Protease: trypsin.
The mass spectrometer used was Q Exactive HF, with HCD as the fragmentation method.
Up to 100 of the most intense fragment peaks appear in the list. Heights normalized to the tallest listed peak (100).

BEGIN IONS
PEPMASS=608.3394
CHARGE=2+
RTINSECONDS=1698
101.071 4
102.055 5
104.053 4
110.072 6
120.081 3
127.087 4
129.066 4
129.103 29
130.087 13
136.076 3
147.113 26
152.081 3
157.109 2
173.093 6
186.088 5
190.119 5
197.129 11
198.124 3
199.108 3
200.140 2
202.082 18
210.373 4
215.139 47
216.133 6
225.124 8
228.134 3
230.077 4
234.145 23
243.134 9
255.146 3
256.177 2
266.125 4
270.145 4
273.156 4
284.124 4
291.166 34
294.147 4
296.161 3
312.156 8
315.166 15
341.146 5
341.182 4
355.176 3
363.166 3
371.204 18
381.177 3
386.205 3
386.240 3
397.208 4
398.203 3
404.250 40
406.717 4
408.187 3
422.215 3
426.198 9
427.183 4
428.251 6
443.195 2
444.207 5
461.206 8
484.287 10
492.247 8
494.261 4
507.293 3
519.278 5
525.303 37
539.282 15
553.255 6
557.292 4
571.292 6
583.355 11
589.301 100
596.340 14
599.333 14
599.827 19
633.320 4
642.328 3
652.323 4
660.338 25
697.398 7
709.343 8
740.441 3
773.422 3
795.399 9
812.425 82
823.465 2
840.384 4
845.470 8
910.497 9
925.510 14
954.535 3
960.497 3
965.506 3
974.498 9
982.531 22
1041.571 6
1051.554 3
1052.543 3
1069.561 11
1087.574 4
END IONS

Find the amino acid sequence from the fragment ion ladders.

In neutral form, the 2+ precursor at m/z 608.3394 has a mass of 1214.664 Da.

y series | from C-terminus | start H2O + H+ (19.018):
y1 147.113: +128.095 = K
y2 234.145: +87.032 = S
y3 291.166: +57.021 = G
y4 404.250: +113.084 = L/I
y5 519.278: +115.028 = D
y6 633.320: +114.042 = N
y8 845.470: +212.150 = a mass that would fit L/I + V
y9 960.497: +115.027 = D
How far from the last y ion to MH+? 255.17 = a mass that would fit R + V

The b series is read from the N-terminus and starts from a proton (1.007):
b2 256.177: +255.170 = a mass that would fit R + V
b3 371.204: +115.027 = D
b4 484.287: +113.083 = L/I
b5 583.355: +99.068 = V
b6 697.398: +114.043 = N
b7 812.425: +115.027 = D
b8 925.510: +113.085 = L/I
b9 982.531: +57.021 = G
b10 1069.561: +87.030 = S
Last b ion to whole peptide (MH+, less water): 128.10 = K

Putting the steps together: <gap 255.170>DLVNDLGSK. This is not a full sequence. Any L could be I.

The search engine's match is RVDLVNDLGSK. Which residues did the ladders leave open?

RV weighs 255.170, for the gap of 255.170.
Whole peptide: calculated 1214.662 Da, measured 1214.664.

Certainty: 99%
Interpreted peaks:
- 129.103: y_1-18
- 130.087: y_1-17
- 147.113: y_1
- 202.082: internal-ND-28
- 216.133: y_2-18
- 230.077: internal-ND
- 234.145: y_2
- 256.177: b_2
- 273.156: y_3-18
- 291.166: y_3
- 371.204: b_3
- 386.240: y_4-18
- 398.203: b_7-17^2
- 404.250: y_4
- 406.717: b_7^2
- 484.287: b_4
- 519.278: y_5
- 583.355: b_5
- 599.333: parent-18^2
- 599.827: parent-17^2
- 633.320: y_6
- 697.398: b_6
- 795.399: b_7-17
- 812.425: b_7
- 845.470: y_8
- 925.510: b_8
- 954.535: a_9
- 960.497: y_9
- 965.506: b_9-17
- 982.531: b_9
- 1041.571: a_10
- 1051.554: b_10-18
- 1052.543: b_10-17
- 1069.561: b_10